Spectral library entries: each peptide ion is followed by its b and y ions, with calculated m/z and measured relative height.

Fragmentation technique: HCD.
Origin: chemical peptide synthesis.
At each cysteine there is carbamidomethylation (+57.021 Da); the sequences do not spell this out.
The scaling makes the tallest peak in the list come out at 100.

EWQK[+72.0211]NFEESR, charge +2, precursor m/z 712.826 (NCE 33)
175.12 | 21 = y1+
262.15 | 38 = y2+
316.13 | 8 = b2+
391.19 | 25 = y3+
444.19 | 4 = b3+
491.24 | 2 = y7++
520.24 | 31 = y4+
555.26 | 2 = y8++
644.30 | 2 = b4+
648.30 | 2 = y9++
667.30 | 42 = y5+
781.35 | 100 = y6+
905.42 | 1 = b6+
981.46 | 98 = y7+
1109.52 | 61 = y8+

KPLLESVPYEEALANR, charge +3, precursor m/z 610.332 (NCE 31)
175.12 | 66 = y1+
226.15 | 6 = b2+
289.16 | 23 = y2+
339.24 | 2 = b3+
360.20 | 55 = y3+
432.76 | 7 = b8++
452.32 | 2 = b4+
473.28 | 63 = y4+
531.76 | 20 = y9++
544.32 | 71 = y5+
581.30 | 10 = y10++
581.37 | 4 = b5+
643.34 | 6 = b11++
668.40 | 25 = b6+
673.36 | 100 = y6+
767.47 | 85 = b7+
802.41 | 54 = y7+
802.42 | 54 = y14++
965.47 | 19 = y8+
1027.58 | 25 = b9+
1062.52 | 19 = y9+
1156.62 | 10 = b10+
1285.67 | 4 = b11+
1356.70 | 4 = b12+

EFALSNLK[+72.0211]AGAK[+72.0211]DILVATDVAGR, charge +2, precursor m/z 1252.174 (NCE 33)
175.12 | 60 = y1+
277.12 | 8 = b2+
402.25 | 20 = y4+
618.32 | 12 = y6+
689.36 | 16 = y7+
1051.55 | 100 = b19++
1129.62 | 10 = y11+
1400.77 | 11 = y13+
1457.80 | 21 = y14+
1528.83 | 21 = y15+
1728.95 | 20 = y16+

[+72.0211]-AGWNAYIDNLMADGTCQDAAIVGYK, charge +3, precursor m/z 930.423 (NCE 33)
147.11 | 24 = y1+
310.18 | 16 = y2+
367.20 | 100 = y3+
466.27 | 85 = y4+
579.35 | 34 = y5+
650.39 | 23 = y6+
721.42 | 30 = y7+
836.45 | 36 = y8+
964.51 | 27 = y9+
1282.61 | 14 = y12+
1295.09 | 2 = y23++

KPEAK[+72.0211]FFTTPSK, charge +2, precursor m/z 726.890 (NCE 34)
147.11 | 36 = y1+
226.15 | 13 = b2+
234.14 | 29 = y2+
331.20 | 100 = y3+
355.20 | 7 = b3+
414.22 | 5 = y7++
426.23 | 6 = b4+
432.25 | 19 = y4+
533.29 | 6 = y5+
626.35 | 9 = b5+
662.84 | 23 = y11++
680.36 | 6 = y6+
773.42 | 14 = b6+
827.43 | 14 = y7+
920.49 | 12 = b7+
1021.54 | 10 = b8+
1027.55 | 5 = y8+
1098.58 | 15 = y9+
1122.58 | 30 = b9+
1227.63 | 15 = y10+
1306.67 | 6 = b11+
1324.68 | 26 = y11+

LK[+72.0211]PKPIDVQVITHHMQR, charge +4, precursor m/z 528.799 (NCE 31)
175.12 | 51 = y1+
270.18 | 11 = b4++
286.14 | 23 = y4++
303.18 | 2 = y2+
314.21 | 58 = b2+
318.71 | 3 = b5++
354.67 | 26 = y5++
405.20 | 13 = y6++
432.76 | 3 = b7++
434.22 | 22 = y3+
461.74 | 21 = y7++
482.30 | 2 = b8++
492.93 | 8 = y12+++
511.27 | 55 = y8++
525.28 | 37 = y13+++
546.33 | 2 = b9++
560.33 | 2 = b14+++
567.98 | 7 = y14+++
571.28 | 37 = y4+
575.30 | 29 = y9++
595.86 | 6 = b10++
624.84 | 14 = y10++
667.04 | 20 = y16+++
682.35 | 20 = y11++
708.34 | 11 = y5+
787.42 | 100 = y13++
809.38 | 27 = y6+
851.46 | 1 = y14++
864.52 | 9 = b7+
922.47 | 32 = y7+
1021.54 | 7 = y8+
1091.65 | 6 = b9+
1149.59 | 2 = y9+
1248.66 | 4 = y10+
1363.69 | 2 = y11+

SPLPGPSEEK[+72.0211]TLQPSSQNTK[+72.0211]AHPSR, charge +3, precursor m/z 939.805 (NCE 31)
175.12 | 61 = y1+
185.09 | 89 = b2+
248.63 | 2 = y4++
262.15 | 6 = y2+
284.15 | 3 = y5++
298.18 | 27 = b3+
359.20 | 90 = y3+
395.23 | 13 = b4+
434.74 | 4 = y7++
491.76 | 20 = y8++
496.26 | 23 = y4+
547.77 | 7 = b10++
599.30 | 15 = y10++
691.34 | 48 = y12++
755.37 | 13 = y13++
765.38 | 2 = b8+
767.42 | 18 = y6+
862.44 | 13 = y15++
868.46 | 1 = y7+
894.42 | 10 = b9+
962.50 | 16 = y16++
982.51 | 17 = y8+
1091.54 | 13 = y18++
1094.54 | 1 = b10+
1110.57 | 1 = y9+
1135.06 | 7 = y19++
1161.58 | 3 = b21++
1183.58 | 11 = y20++
1195.58 | 10 = b11+
1197.60 | 7 = y10+
1260.62 | 91 = y22++
1365.69 | 10 = y24++
1381.68 | 100 = y12+
1436.73 | 8 = b13+
1509.74 | 12 = y13+

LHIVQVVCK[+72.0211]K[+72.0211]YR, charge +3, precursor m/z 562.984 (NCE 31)
175.12 | 100 = y1+
251.15 | 42 = b2+
296.18 | 25 = b5++
338.18 | 36 = y2+
345.72 | 1 = b6++
364.23 | 26 = b3+
369.71 | 2 = y4++
395.25 | 3 = b7++
463.30 | 17 = b4+
538.30 | 57 = y3+
591.36 | 64 = b5+
612.82 | 1 = y8++
690.43 | 67 = b6+
756.92 | 3 = b11++
789.50 | 11 = b7+

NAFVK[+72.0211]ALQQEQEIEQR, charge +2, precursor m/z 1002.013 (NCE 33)
175.12 | 21 = y1+
186.09 | 25 = b2+
303.18 | 37 = y2+
333.16 | 100 = b3+
432.22 | 53 = y3+
432.22 | 53 = b4+
545.30 | 21 = y4+
632.34 | 13 = b5+
674.35 | 16 = y5+
686.35 | 13 = y11++
703.38 | 14 = b6+
802.41 | 22 = y6+
816.46 | 7 = b7+
931.45 | 26 = y7+
1059.51 | 51 = y8+
1187.57 | 62 = y9+
1201.62 | 3 = b10+
1300.65 | 68 = y10+
1371.69 | 100 = y11+
1571.80 | 55 = y12+
1571.81 | 55 = b13+
1670.87 | 18 = y13+

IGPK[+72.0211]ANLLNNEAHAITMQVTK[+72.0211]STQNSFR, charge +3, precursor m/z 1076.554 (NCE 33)
171.11 | 7 = b2+
175.12 | 40 = y1+
268.17 | 6 = b3+
322.19 | 14 = y2+
409.22 | 11 = y3+
468.28 | 15 = b4+
523.26 | 13 = y4+
539.32 | 20 = b5+
651.32 | 9 = y5+
653.36 | 13 = b6+
722.88 | 11 = b13++
752.37 | 26 = y6+
758.40 | 20 = b14++
766.45 | 9 = b7+
839.40 | 70 = y7+
960.98 | 8 = y16++
1039.52 | 34 = y8+
1140.56 | 100 = y9+
1231.61 | 19 = y21++
1239.63 | 49 = y10+
1288.15 | 10 = y22++
1289.17 | 11 = b23++
1345.17 | 16 = y23++
1367.69 | 46 = y11+
1380.69 | 21 = y24++
1498.73 | 23 = y12+
1599.78 | 66 = y13+
1712.86 | 29 = y14+
1783.90 | 24 = y15+

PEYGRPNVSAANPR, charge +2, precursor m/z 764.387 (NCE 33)
175.12 | 24 = y1+
227.10 | 19 = b2+
272.17 | 23 = y2+
390.17 | 7 = b3+
536.26 | 6 = b10++
571.78 | 5 = b11++
603.29 | 28 = b5+
615.32 | 7 = y6+
628.80 | 6 = b12++
651.34 | 100 = y12++
714.39 | 6 = y7+
925.48 | 98 = y9+
1071.52 | 7 = b10+
1142.56 | 12 = b11+
1256.60 | 54 = b12+
1353.65 | 10 = b13+

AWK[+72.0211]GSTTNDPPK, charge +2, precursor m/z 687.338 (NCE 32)
147.11 | 62 = y1+
244.17 | 20 = y2+
258.12 | 37 = b2+
341.22 | 100 = y3+
352.17 | 1 = b6++
456.25 | 7 = y4+
458.24 | 11 = b3+
515.26 | 3 = b4+
517.23 | 1 = b9++
558.78 | 9 = y10++
602.29 | 2 = b5+
671.34 | 5 = y6+
772.38 | 8 = y7+
859.42 | 9 = y8+
916.44 | 57 = y9+
1033.46 | 3 = b9+
1116.55 | 24 = y10+

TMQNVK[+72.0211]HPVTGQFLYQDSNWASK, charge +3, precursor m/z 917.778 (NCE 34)
147.11 | 11 = y1+
233.10 | 24 = b2+
234.14 | 29 = y2+
305.18 | 30 = y3+
361.15 | 10 = b3+
475.20 | 14 = b4+
491.26 | 26 = y4+
574.27 | 14 = b5+
605.30 | 11 = y5+
633.32 | 4 = b11++
692.34 | 42 = y6+
697.35 | 11 = b12++
770.88 | 6 = b13++
774.38 | 7 = b6+
807.36 | 50 = y7+
908.96 | 4 = b15++
911.44 | 34 = b7+
935.42 | 48 = y8+
989.48 | 4 = y17++
1098.49 | 100 = y9+
1107.56 | 23 = b9+
1208.61 | 5 = b10+
1211.57 | 34 = y10+
1265.63 | 14 = b11+
1358.64 | 15 = y11+
1393.69 | 21 = b12+
1540.76 | 9 = b13+
1653.84 | 6 = b14+
1743.83 | 4 = y15+
1840.89 | 12 = y16+

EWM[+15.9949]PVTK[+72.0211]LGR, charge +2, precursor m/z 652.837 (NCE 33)
175.12 | 3 = y1+
232.14 | 4 = y2+
316.13 | 6 = b2+
323.70 | 1 = y5++
345.22 | 4 = y3+
421.76 | 5 = y7++
463.16 | 4 = b3+
495.28 | 3 = y8++
545.34 | 5 = y4+
588.32 | 1 = y9++
646.39 | 17 = y5+
745.46 | 5 = y6+
842.51 | 100 = y7+
989.54 | 6 = y8+